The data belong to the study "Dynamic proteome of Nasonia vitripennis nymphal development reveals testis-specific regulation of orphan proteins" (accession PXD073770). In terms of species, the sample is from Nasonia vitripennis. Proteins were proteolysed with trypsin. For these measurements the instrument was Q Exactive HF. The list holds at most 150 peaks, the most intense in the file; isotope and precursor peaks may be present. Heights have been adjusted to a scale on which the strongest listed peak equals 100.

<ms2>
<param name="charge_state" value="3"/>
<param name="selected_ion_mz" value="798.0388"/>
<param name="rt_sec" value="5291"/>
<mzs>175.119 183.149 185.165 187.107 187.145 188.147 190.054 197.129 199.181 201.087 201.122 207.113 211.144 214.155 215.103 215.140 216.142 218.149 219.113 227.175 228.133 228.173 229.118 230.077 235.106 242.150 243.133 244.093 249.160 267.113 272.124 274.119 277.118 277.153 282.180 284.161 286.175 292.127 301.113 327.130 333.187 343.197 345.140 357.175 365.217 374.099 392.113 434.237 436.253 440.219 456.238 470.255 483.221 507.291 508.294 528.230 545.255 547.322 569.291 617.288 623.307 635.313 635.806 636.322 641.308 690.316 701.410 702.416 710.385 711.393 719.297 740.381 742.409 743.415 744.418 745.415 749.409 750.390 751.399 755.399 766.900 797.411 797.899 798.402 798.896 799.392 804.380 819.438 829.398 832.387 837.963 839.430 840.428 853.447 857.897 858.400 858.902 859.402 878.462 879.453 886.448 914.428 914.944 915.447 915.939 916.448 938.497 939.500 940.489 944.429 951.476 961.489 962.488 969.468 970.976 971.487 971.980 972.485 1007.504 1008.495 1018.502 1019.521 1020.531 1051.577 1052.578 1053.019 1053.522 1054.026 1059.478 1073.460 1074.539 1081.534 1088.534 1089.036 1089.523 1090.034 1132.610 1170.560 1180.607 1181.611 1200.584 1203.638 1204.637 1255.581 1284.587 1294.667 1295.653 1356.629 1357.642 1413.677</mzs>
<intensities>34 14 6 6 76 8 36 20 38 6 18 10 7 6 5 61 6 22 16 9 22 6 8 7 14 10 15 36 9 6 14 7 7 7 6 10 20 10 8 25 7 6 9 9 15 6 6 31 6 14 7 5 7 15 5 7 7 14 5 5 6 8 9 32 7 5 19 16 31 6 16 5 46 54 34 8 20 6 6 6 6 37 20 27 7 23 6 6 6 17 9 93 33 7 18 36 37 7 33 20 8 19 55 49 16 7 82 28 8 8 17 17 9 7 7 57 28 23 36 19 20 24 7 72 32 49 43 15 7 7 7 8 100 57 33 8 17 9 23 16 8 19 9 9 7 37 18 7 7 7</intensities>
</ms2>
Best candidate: AAEFGGDAIFENYEELEAAFAK
Probability: 0.90
Monoisotopic mass: 2391.0907 Da
Matched intensity: 10%
Bond coverage: 14 of 21
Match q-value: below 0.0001
Precursor neutral mass: 2391.095 Da
Residues the ladder does not order: A1-E3, F4-A8, A21-K22
Annotated peaks: 218.149 = y2 +AK; 365.217 = y3 +F; 436.253 = y4 +A; 507.291 = y5 +A; 636.322 = y6 +E; 749.409 = y7 +L; 878.462 = y8 +E; 1007.504 = y9 +E; 1170.560 = y10 +Y; 1284.587 = y11 +N; 1413.677 = y12 +E; 272.124 = b3 +AAE; 719.297 = b8; 832.387 = b9 +I; 201.122 = y2-17; 508.294 = y5 M+1